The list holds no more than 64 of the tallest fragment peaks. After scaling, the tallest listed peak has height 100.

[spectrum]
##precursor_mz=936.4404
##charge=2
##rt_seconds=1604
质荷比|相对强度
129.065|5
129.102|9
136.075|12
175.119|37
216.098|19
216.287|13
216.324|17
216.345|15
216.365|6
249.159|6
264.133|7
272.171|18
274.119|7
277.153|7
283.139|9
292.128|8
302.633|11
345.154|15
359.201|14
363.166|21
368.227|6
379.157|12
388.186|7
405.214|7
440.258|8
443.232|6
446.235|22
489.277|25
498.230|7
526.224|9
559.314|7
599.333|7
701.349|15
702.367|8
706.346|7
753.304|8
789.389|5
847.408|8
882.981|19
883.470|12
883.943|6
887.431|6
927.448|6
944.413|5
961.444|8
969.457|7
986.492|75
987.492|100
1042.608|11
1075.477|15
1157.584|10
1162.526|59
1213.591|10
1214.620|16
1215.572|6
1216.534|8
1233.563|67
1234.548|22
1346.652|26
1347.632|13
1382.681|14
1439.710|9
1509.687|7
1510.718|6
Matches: {"FSQYLASNNC(cam)QLSSPR": 0.99}
Mods: carbamidomethylation on C10
Molecular formula: C79H122N24O27S
Calculated mass: 1870.8632 Da
Intensity explained: 39%
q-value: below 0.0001
Protein: Phosphatidylinositol binding clathrin assembly (EmuJ_001107500, A0A068YFF8)
Location: 105-120
Taxon: Echinococcus multilocularis
Stretches of unproven order: F1-Q3, C10-Q11
Fragment assignments: 136.08 Y immonium, 175.12 y1, 272.17 y2, 345.15 b3-H2O, 359.20 y3, 363.17 b3, 405.21 internal QYL, 446.24 y4, 526.22 b4, 559.31 y5, 847.41 y7, 927.45 parent-H2O++, 944.41 y8-NH3, 961.44 y8, 1075.48 y9, 1162.53 y10, 1215.57 y11-H2O, 1216.53 y11-NH3, 1233.56 y11, 1346.65 y12, 1509.69 y13

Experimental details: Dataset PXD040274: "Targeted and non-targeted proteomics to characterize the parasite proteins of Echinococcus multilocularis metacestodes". Derived from Echinococcus multilocularis. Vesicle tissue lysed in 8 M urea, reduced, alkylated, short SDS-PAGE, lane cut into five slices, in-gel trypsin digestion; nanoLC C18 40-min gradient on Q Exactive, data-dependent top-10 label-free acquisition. Conditions of this sample: material: metacestode vesicle tissue; method: nanoLC C18, Q Exactive, data-dependent label-free. Digest: trypsin. Precursor fragmentation: HCD.